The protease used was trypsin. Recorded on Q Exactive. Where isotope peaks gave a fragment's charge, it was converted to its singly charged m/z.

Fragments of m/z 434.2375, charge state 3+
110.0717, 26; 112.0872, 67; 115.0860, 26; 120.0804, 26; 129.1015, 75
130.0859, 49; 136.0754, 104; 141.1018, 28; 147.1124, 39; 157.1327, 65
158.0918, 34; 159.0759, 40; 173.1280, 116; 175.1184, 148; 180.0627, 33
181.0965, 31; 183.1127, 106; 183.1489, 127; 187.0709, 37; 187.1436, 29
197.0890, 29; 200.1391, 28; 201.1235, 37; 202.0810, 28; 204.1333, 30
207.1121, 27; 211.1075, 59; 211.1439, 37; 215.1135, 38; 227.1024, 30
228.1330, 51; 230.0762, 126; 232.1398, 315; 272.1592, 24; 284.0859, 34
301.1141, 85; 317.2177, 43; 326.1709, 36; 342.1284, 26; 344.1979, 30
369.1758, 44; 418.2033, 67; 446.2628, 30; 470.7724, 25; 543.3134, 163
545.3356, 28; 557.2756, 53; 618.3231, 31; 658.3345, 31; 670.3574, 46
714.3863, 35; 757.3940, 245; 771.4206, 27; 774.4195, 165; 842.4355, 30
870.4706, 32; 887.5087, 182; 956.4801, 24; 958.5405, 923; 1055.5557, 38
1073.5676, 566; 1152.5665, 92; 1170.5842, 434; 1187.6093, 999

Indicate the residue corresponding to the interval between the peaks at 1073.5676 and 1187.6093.
The difference is 114.0417, which corresponds to asparagine (N), residue mass 114.0429.

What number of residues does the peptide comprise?
Number of residues: 12.

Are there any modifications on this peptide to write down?
No, nothing to report.

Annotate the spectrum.
175.1184: y1
232.1398: y2
181.0965: y3²⁺
418.2033: y4
344.1979: y6²⁺
774.4195: y7
887.5087: y8
958.5405: y9
1073.5676: y10
1187.6093: y11
228.1330: b2
158.0918: y1-NH3
215.1135: y2-NH3
557.2756: y5-NH3
670.3574: y6-NH3
757.3940: y7-NH3
870.4706: y8-NH3
1055.5557: y10-H2O
1170.5842: y11-NH3
211.1075: b2-NH3
200.1391: a2
159.0759: int(DA-CO)
173.1280: int(LS-CO)
183.1127: int(LS-H2O)
187.0709: int(DA)
201.1235: int(LS)
202.0810: int(ND-CO)
230.0762: int(ND)
272.1592: int(ALS)
301.1141: int(NDA)
112.0872: imm(R-NH3)

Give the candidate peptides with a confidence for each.
1. INDALSLRGEGR (0.99)

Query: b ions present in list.
b2.